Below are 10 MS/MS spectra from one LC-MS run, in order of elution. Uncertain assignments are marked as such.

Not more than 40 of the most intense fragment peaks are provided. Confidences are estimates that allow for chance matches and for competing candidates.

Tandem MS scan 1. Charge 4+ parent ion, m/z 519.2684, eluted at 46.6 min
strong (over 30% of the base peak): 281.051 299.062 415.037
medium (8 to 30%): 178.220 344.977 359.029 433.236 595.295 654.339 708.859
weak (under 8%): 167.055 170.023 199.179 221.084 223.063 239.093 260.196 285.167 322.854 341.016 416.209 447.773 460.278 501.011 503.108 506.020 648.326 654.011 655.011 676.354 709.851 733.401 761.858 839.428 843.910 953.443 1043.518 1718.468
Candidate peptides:
1. RQMK(gg)NIVHNYSEAEIK: strong
Modified residues: a diglycine remnant of ubiquitin on K4 | Mass error: +0.9 ppm | Bond coverage: 9 of 15 | Protein: Epsin-1 (EPN1, Q9Y6I3) | Position in protein: 8-23 | Organism: Homo sapiens | Residues the ladder does not order: R1-Q2, N5-I6, V7-H8, S11-E12, A13-E14, I15-K16
Assigned peaks:
y2 260.196
b2 285.167
b3 416.209
y4 460.278
y10²⁺ 595.295
y6 676.354
y12²⁺ 708.859
y7 839.428
y8 953.443

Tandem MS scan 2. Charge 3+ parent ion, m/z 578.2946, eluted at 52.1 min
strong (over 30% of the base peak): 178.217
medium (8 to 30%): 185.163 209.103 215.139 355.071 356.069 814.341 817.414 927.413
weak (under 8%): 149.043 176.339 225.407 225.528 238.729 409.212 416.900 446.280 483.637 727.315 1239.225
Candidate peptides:
1. AHELK(gg)LLSEC(cam)QYK: strong
Modified residues: a diglycine remnant of ubiquitin on K5 and carbamidomethylation on C10 | Mass error: +0.3 ppm | Bond coverage: 4 of 12 | Protein: U3 small nucleolar RNA-associated protein 6 homolog (UTP6, Q9NYH9) | Position in protein: 361-373 | Organism: Homo sapiens | Residues the ladder does not order: A1-H2, E3-L6, E9-K13
Assigned peaks:
b2 209.103
y5 727.315
y6 814.341
y7 927.413

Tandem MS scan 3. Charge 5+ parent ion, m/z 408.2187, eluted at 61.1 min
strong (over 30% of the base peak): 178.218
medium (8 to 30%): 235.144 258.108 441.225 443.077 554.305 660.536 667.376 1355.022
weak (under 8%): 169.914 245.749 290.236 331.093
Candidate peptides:
1. AADEIEKEK(gg)ELLIHER: weak
2. AADEIEK(gg)EKELLIHER: weak
Localization is not certain.
Protein: Ubiquitin thioesterase otulin (OTULIN, Q96BN8) | Position in protein: 58-73 | Organism: Homo sapiens
Assigned peaks, taking the likeliest candidate:
b3 258.108
y3 441.225
y4 554.305
y5 667.376

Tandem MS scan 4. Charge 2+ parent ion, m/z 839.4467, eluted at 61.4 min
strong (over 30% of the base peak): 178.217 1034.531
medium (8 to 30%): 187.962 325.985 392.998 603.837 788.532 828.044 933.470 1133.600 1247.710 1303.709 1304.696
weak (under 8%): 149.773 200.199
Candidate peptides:
1. SSTVGLVTLNDMK(gg)AK: moderate
2. SSTVGLVTLNDMKAK(gg): very weak
Localization is not certain.
Protein: Protein FAM50A (FAM50A, Q14320) | Position in protein: 62-76 | Organism: Homo sapiens
Assigned peaks, taking the likeliest candidate:
y7 933.470
y8 1034.531
y9 1133.600
y11 1303.709

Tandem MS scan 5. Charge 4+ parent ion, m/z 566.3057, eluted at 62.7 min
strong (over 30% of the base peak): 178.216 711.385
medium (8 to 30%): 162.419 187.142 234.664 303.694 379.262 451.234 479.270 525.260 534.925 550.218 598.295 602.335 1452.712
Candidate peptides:
1. LAEHFLAK(gg)TRSTKDQQFK: very weak
2. LAEHFLAKTRSTK(gg)DQQFK: very weak
Localization is not certain.
Assigned peaks, taking the likeliest candidate:
b4 451.234
b5 598.295
b6 711.385

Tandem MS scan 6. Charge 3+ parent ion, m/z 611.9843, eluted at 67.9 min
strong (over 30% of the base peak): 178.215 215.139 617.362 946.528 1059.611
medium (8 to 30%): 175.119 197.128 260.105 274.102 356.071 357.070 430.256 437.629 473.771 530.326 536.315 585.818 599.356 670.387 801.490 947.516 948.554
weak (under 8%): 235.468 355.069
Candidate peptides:
1. ELTGDMQLSK(gg)SEILR: strong
Modified residues: a diglycine remnant of ubiquitin on K10 | Mass error: +0.5 ppm | Bond coverage: 6 of 14 | Protein: Activating signal cointegrator 1 complex subunit 3 (ASCC3, Q8N3C0) | Position in protein: 563-577 | Organism: Homo sapiens | Residues the ladder does not order: E1-Q7, E12-L14
Assigned peaks:
y1 175.119
a2 215.139
internal-MQ 260.105
internal-TGD 274.102
y6²⁺ 430.256
y7²⁺ 473.771
y4 530.326
y9-NH3²⁺ 585.818
y5-H2O 599.356
y5 617.362
y7 946.528
y8 1059.611

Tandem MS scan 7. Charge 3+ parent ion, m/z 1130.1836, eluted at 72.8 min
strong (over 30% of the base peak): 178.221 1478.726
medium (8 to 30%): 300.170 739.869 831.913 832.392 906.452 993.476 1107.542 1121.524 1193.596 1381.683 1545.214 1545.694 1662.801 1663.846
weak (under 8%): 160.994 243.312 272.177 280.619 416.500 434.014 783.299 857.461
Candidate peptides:
1. LWTSASDQQMTEFSNPSPSTSISAEGK(gg)TMR: weak
Assigned peaks:
a2 272.177
b2 300.170
y13²⁺ 739.869
y15²⁺ 831.913
y7 906.452
y8 993.476
y10 1193.596
y12 1381.683
y13 1478.726
y28²⁺ 1545.214
y15 1662.801

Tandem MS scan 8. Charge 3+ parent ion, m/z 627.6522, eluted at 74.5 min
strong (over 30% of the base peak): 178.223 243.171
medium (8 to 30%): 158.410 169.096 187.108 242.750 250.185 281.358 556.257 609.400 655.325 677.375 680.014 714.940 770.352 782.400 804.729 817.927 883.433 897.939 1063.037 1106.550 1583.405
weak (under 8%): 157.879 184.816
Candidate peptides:
1. K(gg)MGYYKILDVMYSR: moderate
2. KMGYYK(gg)ILDVMYSR: very weak
Localization is not certain.
Protein: DNA-dependent protein kinase catalytic subunit (PRKDC, P78527) | Position in protein: 1870-1883 | Organism: Homo sapiens
Assigned peaks, taking the likeliest candidate:
y4 556.257
y5 655.325
y6 770.352
y7 883.433

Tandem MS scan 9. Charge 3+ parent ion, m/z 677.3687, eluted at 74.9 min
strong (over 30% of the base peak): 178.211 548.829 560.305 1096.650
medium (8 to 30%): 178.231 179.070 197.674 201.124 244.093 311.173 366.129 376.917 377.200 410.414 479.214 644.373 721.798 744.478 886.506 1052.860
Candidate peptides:
1. ENLSYDLVPLK(gg)NGGVGIK: weak
Assigned peaks:
internal-LS 201.124
b2 244.093
internal-SYD 366.129
internal-LSYD 479.214
y10²⁺ 548.829
y7 644.373
y8 886.506
y10 1096.650

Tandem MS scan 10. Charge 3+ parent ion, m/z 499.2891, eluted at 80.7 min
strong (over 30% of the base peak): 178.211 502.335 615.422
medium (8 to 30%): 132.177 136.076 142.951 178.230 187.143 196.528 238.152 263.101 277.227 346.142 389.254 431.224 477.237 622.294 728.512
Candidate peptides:
1. FDTIYQILLK(gg)K: strong
2. FDTIYQILLKK(gg): very weak
Localization is not certain.
Modified residues: a diglycine remnant of ubiquitin on K10 | Mass error: +0.6 ppm | Bond coverage: 6 of 10 | Protein: E3 ubiquitin/ISG15 ligase TRIM25 (TRIM25, Q14258) | Position in protein: 274-284 | Organism: Homo sapiens | Residues the ladder does not order: F1-D2, T3-I4, Y5-Q6, K10-K11
Assigned peaks, taking the likeliest candidate:
imm Y 136.076
b2 263.101
b3-H2O 346.142
y2 389.254
b4 477.237
y3 502.335
y4 615.422
b5-H2O 622.294
y5 728.512

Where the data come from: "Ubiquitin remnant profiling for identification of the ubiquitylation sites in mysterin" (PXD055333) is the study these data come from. The sample was taken from Homo sapiens. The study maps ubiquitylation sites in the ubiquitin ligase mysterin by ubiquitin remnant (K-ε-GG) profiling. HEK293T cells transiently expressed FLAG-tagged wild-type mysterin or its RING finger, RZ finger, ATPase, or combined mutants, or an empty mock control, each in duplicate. Recorded for this sample: strain: HEK293T; material: cells; extract: K-ε-GG ubiquitin remnant peptide enrichment. Digestion: trypsin. Run on Orbitrap Fusion Lumos, fragmented with HCD.